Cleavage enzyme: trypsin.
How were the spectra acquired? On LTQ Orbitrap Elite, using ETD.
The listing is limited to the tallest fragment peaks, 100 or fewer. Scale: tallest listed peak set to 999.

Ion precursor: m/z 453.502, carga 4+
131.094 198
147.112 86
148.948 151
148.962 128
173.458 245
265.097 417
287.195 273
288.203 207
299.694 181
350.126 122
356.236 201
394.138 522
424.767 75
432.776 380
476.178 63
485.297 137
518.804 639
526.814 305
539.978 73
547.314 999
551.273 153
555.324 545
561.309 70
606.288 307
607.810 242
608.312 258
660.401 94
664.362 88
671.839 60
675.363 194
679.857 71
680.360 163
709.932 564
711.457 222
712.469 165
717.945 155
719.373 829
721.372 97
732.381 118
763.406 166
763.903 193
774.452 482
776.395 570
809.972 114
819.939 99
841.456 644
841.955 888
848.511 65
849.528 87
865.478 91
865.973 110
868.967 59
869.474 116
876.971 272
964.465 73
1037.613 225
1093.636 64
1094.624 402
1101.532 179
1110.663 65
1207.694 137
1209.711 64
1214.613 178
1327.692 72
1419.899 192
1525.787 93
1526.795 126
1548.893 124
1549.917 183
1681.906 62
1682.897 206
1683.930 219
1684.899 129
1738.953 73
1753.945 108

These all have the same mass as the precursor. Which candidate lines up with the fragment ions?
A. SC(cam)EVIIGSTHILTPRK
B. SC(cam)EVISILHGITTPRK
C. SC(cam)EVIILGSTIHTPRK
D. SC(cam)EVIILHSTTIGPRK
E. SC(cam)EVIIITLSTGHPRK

A, SC(cam)EVIIGSTHILTPRK. Match counts for c and z ions: 31 for A, 16 for B, 19 for C, 16 for D and 16 for E.

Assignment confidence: near certain
Assignments: z1 131.094; y1 147.112; c2 265.097; z2 287.195; z2+H 288.203; z5++ 299.694; z6++ 356.236; c3 394.138; z7++ 424.767; z4 485.297; z9++ 518.804; z10++ 547.314; c10++ 551.273; c15+++ 561.309; c5 606.288; c11++ 607.810; c11++ isotope 608.312; z12++ 660.401; c12++ 664.362; z13++ 709.932; z6 711.457; z6+H 712.469; c6 719.373; c14++ 763.406; c14++ isotope 763.903; z14++ 774.452; c7 776.395; c15++ 841.456; c15++ isotope 841.955; z7 848.511; z7+H 849.528; c9 964.465; z9+H 1037.613; z10 1093.636; z10+H 1094.624; c10 1101.532; c11 1214.613; c12 1327.692; c14 1525.787; c14 isotope 1526.795; c15 1681.906